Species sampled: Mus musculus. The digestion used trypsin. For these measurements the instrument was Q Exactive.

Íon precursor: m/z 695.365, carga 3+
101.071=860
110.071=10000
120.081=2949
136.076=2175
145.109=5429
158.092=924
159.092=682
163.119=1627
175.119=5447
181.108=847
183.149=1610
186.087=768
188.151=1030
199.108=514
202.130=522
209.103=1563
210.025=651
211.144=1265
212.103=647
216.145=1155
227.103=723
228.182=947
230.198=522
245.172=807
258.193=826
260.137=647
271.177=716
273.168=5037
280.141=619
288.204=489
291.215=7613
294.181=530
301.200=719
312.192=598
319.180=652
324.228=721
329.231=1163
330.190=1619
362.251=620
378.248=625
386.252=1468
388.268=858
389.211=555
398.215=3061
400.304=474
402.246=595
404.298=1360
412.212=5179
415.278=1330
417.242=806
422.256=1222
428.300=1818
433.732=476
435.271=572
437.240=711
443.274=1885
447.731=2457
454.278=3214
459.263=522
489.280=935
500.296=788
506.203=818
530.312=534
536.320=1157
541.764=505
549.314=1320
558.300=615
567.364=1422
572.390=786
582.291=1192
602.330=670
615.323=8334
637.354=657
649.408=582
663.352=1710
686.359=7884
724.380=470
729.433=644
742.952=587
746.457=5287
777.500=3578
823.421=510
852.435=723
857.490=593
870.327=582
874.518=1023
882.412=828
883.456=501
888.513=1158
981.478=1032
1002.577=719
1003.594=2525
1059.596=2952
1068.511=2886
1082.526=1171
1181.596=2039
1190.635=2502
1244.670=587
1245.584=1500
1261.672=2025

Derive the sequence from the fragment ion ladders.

Precursor at m/z 695.365 and 3+, hence neutral mass 2083.073 Da.

y fragments, read from the C-terminus, starting with one water and one proton (19.018):
y1 175.119: +156.101 = R
y2 288.204: +113.085 = L/I
y3 435.271: +147.067 = F
y4 536.320: +101.049 = T
y5 649.408: +113.088 = L/I
y6 746.457: +97.049 = P
y7 874.518: +128.061 = Q
y8 1002.577: +128.059 = Q
y9 1059.596: +57.019 = G
y10 1190.635: +131.039 = M
y11 1261.672: +71.037 = A
Step from the final y ion to the whole peptide (MH+): 822.41 = an unassigned stretch

b-ion ladder, read starting at the N-terminus, from a single proton (1.007):
b1 216.145: +215.138 = A with the terminal +144.10
b2 330.190: +114.045 = N
b3 443.274: +113.084 = L/I
b4 500.296: +57.022 = G
b5 615.323: +115.027 = D
b6 686.359: +71.036 = A
b7 823.421: +137.062 = H
b ion 1082.526: +259.105 = perhaps C(+57.02) + V, or M + Q (order unknown)

matched_peptide = [+144.1021]-ANIGDAHAMGQQPITFLR; calculated_mass = 2083.075 Da. The ladders do not distinguish L from I.

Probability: 0.99
Annotated peaks:
101.071: Q immonium
110.071: H immonium
120.081: F immonium
145.109: tag ion
158.092: y1-NH3
175.119: y1
181.108: int(AH-CO)
183.149: int(PI-CO)
186.087: int(GQ)
188.151: a1
209.103: int(AH)
211.144: int(PI)
216.145: b1
271.177: y2-NH3
280.141: int(AHA)
288.204: y2
294.181: int(PIT-H2O)
312.192: int(PIT)
330.190: b2
412.212: b7 2+
415.278: a3
435.271: y3
443.274: b3
447.731: b8 2+
459.263: int(PITF)
500.296: b4
536.320: y4
541.764: b10 2+
615.323: b5
649.408: y5
686.359: b6
729.433: y6-NH3
746.457: y6
823.421: b7
857.490: y7-NH3
874.518: y7
1002.577: y8
1059.596: y9
1082.526: b10
1190.635: y10
1261.672: y11